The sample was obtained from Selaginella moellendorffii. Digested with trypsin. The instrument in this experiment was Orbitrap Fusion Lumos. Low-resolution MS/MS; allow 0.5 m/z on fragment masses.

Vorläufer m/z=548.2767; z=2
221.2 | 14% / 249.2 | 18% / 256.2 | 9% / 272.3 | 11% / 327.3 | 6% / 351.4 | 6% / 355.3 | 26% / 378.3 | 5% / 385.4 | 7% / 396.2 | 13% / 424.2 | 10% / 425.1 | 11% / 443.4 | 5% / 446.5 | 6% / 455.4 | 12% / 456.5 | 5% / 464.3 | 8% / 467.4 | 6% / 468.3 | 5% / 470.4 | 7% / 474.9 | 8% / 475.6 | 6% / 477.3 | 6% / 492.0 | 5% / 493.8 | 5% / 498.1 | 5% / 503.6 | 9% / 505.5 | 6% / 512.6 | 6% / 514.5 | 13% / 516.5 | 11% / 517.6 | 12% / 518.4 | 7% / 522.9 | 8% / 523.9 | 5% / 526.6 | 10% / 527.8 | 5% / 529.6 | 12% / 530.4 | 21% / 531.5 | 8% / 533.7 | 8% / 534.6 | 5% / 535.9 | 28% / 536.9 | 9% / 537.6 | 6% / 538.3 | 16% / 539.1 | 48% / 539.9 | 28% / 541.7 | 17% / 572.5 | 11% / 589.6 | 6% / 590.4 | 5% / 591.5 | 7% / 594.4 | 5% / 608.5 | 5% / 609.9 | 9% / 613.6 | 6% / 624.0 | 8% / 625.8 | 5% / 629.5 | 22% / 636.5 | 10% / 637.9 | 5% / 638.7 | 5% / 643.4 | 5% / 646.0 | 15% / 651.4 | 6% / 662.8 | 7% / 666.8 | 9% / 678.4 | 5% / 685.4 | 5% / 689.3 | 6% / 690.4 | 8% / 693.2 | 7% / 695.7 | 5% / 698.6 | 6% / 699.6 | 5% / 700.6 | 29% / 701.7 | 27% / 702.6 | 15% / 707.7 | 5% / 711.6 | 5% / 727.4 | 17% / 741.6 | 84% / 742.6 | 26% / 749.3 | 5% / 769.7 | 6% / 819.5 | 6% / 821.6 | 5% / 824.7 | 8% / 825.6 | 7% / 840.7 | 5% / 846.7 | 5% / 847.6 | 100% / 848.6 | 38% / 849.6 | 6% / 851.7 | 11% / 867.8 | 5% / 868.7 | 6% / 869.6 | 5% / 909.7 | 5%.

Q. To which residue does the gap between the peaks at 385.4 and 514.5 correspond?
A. For a gap of 129.1, the match is glutamate (E), with residue mass 129.0.

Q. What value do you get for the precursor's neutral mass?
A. 1094.539 Da, where the mass equals 2 times (m/z − 1.00728).

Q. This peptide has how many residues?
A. Number of residues: 9.

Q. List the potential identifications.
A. TFFADELPR
Reliability: secure
Next best: none found

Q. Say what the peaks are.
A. 272.3 is y2, 385.4 is y3, 514.5 is y4, 629.5 is y5, 700.6 is y6, 847.6 is y7, 467.4 is b4, 378.3 is b3-18, 221.2 is a2, 539.1 is precursor-18(2+), 848.6 is y7+i

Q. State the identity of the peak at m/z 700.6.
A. The peak at m/z 700.6 is assigned to y6, which represents the last 6 residues (ADELPR), charge 1+.